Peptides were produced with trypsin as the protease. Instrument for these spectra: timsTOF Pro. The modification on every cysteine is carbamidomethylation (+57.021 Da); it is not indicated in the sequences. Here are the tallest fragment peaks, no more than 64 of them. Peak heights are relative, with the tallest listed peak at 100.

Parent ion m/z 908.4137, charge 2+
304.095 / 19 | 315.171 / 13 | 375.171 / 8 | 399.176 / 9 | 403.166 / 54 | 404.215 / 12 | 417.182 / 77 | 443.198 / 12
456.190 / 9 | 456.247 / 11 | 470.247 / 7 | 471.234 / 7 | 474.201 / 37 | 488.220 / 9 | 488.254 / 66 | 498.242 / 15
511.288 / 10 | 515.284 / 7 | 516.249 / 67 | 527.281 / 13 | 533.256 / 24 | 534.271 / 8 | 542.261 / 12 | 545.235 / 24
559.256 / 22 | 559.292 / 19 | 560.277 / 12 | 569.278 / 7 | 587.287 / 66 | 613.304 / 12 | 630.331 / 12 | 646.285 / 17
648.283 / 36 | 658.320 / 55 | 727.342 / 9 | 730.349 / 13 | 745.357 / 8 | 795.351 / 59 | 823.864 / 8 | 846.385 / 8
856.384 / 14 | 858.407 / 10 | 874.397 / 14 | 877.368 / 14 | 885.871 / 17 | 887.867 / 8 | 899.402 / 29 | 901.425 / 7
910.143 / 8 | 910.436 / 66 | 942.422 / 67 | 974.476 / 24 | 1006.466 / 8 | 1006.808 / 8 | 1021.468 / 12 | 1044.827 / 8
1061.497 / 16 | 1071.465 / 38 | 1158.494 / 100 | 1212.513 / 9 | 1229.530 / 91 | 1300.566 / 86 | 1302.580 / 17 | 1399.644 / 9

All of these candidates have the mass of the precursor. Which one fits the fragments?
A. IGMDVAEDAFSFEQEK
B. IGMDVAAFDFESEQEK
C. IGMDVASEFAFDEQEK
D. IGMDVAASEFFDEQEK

The answer is IGMDVAASEFFDEQEK, option D. The counts of b and y ions that match are 8 for A, 10 for B, 11 for C and 17 for D.

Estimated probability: 99%
Peak assignments:
  304.10 internal-GMD
  399.18 b4-18
  403.17 internal-GMDV
  404.22 y3
  417.18 b4
  488.25 a5
  498.24 b5-18
  516.25 b5
  533.26 y4
  559.29 a6
  569.28 b6-18
  587.29 b6
  630.33 a7
  648.28 y5
  658.32 b7
  727.34 b8-18
  745.36 b8
  795.35 y6
  856.38 b9-18
  874.40 b9
  899.40 parent-18(2+)
  942.42 y7
  1021.47 b10
  1071.47 y8
  1158.49 y9
  1212.51 y10-17
  1229.53 y10
  1300.57 y11
  1399.64 y12